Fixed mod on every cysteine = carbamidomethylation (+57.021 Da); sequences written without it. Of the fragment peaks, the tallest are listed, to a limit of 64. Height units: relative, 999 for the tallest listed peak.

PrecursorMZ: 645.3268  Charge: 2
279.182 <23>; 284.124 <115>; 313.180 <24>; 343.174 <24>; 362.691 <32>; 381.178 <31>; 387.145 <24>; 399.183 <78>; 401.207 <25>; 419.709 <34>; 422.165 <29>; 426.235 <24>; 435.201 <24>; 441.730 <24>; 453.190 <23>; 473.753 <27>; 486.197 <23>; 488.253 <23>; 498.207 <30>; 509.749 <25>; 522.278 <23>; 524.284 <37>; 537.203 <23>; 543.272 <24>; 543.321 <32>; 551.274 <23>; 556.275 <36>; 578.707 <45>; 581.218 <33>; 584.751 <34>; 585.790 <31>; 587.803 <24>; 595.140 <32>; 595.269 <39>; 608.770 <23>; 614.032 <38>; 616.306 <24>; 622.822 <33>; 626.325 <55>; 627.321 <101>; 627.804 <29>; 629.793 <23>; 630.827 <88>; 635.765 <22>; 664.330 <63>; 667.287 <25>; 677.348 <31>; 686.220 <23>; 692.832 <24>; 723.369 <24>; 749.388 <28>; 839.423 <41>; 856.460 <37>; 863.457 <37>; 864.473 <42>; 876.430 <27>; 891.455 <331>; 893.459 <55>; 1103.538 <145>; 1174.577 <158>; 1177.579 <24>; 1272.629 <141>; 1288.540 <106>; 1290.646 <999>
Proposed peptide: KPAEEAPPAPDAP
Posterior probability: 99%
Formula: C57H88N14O20; Monoisotopic mass: 1288.6299 Da; Precursor error: +7.1 ppm; Intensity explained: 27%; Bonds covered: 6 of 12; Source protein: Glycerol-3-phosphate acyltransferase (plsY, B8GZK4); Location: 206-218; Neutral mass: 1288.639 Da; Order not shown by the fragments: K1-E4, E5-A6, P8-A9, P10-D11
Labelled peaks: 279.18 -> b3-H2O; 284.12 -> y3-H2O; 381.18 -> y4-H2O; 399.18 -> y4; 426.24 -> b4; 543.27 -> b11-H2O 2+; 595.27 -> internal PAEEAP; 664.33 -> y7; 723.37 -> b7; 891.46 -> b9; 1103.54 -> b11; 1174.58 -> b12

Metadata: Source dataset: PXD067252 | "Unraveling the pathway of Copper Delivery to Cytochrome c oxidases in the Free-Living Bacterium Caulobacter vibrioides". The sample analysed here came from Caulobacter vibrioides NA1000. The sample: strain: NA1000; material: whole cells. Digestion was done with trypsin. Instrument of acquisition: timsTOF Pro.